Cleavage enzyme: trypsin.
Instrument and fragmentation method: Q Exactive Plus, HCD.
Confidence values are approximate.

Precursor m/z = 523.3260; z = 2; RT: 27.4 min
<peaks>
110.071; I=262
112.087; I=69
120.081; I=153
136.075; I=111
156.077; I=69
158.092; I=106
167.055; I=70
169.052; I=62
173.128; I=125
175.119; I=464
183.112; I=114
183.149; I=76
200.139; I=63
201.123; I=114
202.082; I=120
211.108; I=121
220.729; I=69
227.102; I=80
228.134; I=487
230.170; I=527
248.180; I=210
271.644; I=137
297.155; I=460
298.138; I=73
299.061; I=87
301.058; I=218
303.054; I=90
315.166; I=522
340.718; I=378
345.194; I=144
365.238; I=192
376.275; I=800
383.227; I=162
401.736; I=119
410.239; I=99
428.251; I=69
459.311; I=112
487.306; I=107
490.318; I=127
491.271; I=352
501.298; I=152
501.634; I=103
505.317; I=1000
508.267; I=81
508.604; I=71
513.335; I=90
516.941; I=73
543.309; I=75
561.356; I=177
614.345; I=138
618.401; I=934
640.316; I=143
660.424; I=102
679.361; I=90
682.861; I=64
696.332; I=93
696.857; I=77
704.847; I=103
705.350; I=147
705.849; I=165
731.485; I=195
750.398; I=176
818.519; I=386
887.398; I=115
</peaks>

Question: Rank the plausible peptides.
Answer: INSLLEK[TMT6plex] 99%

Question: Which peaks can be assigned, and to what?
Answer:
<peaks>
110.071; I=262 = ?
112.087; I=69 = ?
120.081; I=153 = ?
136.075; I=111 = ?
156.077; I=69 = ?
158.092; I=106 = ?
167.055; I=70 = ?
169.052; I=62 = ?
173.128; I=125 = internal SL-28
175.119; I=464 = ?
183.112; I=114 = internal SL-18
183.149; I=76 = ?
200.139; I=63 = a2
201.123; I=114 = internal SL
202.082; I=120 = internal NS
211.108; I=121 = b2-17
220.729; I=69 = ?
227.102; I=80 = ?
228.134; I=487 = b2
230.170; I=527 = whole tag
248.180; I=210 = ?
271.644; I=137 = ?
297.155; I=460 = b3-18
298.138; I=73 = b3-17
299.061; I=87 = ?
301.058; I=218 = ?
303.054; I=90 = ?
315.166; I=522 = b3
340.718; I=378 = ?
345.194; I=144 = ?
365.238; I=192 = ?
376.275; I=800 = y1
383.227; I=162 = ?
401.736; I=119 = ?
410.239; I=99 = b4-18
428.251; I=69 = b4
459.311; I=112 = ?
487.306; I=107 = y2-18
490.318; I=127 = ?
491.271; I=352 = ?
501.298; I=152 = ?
501.634; I=103 = ?
505.317; I=1000 = y2
508.267; I=81 = ?
508.604; I=71 = ?
513.335; I=90 = ?
516.941; I=73 = ?
543.309; I=75 = ?
561.356; I=177 = ?
614.345; I=138 = ?
618.401; I=934 = y3
640.316; I=143 = ?
660.424; I=102 = ?
679.361; I=90 = ?
682.861; I=64 = ?
696.332; I=93 = ?
696.857; I=77 = ?
704.847; I=103 = ?
705.350; I=147 = ?
705.849; I=165 = ?
731.485; I=195 = y4
750.398; I=176 = ?
818.519; I=386 = y5
887.398; I=115 = ?
</peaks>